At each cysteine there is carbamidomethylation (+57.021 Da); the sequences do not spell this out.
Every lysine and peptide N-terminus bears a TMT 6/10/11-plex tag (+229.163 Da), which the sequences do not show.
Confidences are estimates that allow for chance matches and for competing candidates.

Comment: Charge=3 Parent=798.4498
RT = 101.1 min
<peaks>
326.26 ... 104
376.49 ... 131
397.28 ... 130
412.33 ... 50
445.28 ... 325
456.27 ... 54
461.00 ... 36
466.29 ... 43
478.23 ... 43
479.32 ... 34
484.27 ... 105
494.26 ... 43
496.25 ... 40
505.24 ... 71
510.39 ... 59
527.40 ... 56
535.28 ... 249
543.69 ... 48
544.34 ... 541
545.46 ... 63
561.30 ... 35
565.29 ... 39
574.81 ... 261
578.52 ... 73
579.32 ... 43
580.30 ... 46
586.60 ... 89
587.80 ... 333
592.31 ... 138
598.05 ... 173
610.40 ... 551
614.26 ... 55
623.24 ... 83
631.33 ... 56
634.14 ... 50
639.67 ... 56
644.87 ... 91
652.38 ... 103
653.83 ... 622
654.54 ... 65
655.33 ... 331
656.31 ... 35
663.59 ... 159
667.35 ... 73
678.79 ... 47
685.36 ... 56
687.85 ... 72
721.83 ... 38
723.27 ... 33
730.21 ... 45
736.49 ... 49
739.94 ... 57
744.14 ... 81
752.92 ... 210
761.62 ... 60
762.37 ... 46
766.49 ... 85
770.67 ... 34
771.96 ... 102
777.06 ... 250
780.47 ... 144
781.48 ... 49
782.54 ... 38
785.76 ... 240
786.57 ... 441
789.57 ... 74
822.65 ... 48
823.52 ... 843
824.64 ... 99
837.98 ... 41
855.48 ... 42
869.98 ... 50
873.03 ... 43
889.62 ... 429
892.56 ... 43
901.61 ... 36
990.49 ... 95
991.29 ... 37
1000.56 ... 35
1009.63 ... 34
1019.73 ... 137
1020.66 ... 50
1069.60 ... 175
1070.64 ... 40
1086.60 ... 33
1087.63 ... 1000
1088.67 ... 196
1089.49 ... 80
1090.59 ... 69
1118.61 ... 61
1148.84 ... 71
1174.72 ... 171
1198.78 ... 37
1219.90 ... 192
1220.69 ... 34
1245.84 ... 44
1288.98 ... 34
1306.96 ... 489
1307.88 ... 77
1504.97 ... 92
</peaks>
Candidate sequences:
* LIAQPAPVEASPTPQ[+0.9840]ASEK - 98%
Modifications: deamidation on Q15
Chemical formula: C101[13C]8H179N23[15N]2O34
Theoretical neutral mass: 2392.3255 Da
Error: +0.8 ppm
Matched intensity: 66%
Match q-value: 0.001
Source protein: Cytosolic iron-sulfur protein assembly protein CIAO1 homolog (PAPYR_1294, A0ABQ8USK4)
Species: Paratrimastix pyriformis
Measured neutral mass: 2392.328 Da
Order taken from the database: L1-A3, P5-A6, P7-V8, P14-Q15, S17-E18
Marked peaks:
ion	m/z
y1	376.49
y3	592.31
y4	663.59
y6	889.62
y6²⁺	445.28
y7	990.49
y8	1087.63
y8²⁺	544.34
y9	1174.72
y9²⁺	587.80
y10	1245.84
y10²⁺	623.24
y13²⁺	785.76
b3	527.40
b4	655.33
b6	823.52
b8	1019.73
b9	1148.84
b9²⁺	574.81
b10	1219.90
b10²⁺	610.40
b11	1306.96
b11²⁺	653.83
b13	1504.97
b13²⁺	752.92
b16²⁺	901.61
y8-H2O	1069.60
y13-H2O²⁺	777.06
b13-H2O²⁺	744.14
b4+i	656.31
b6+i	824.64
b8+i	1020.66
y8+i	1088.67
b11+i	1307.88

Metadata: Species of origin: Paratrimastix pyriformis. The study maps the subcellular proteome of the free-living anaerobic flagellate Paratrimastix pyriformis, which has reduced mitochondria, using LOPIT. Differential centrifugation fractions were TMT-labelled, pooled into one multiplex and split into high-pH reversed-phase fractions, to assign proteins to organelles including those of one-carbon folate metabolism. Experimental condition: material: cells; tmt channels: differential centrifugation subcellular fractions (LOPIT). The enzyme used for digestion was trypsin. Data were collected with CID fragmentation on Orbitrap Fusion. Fragment masses are of low resolution, good to about 0.5 m/z.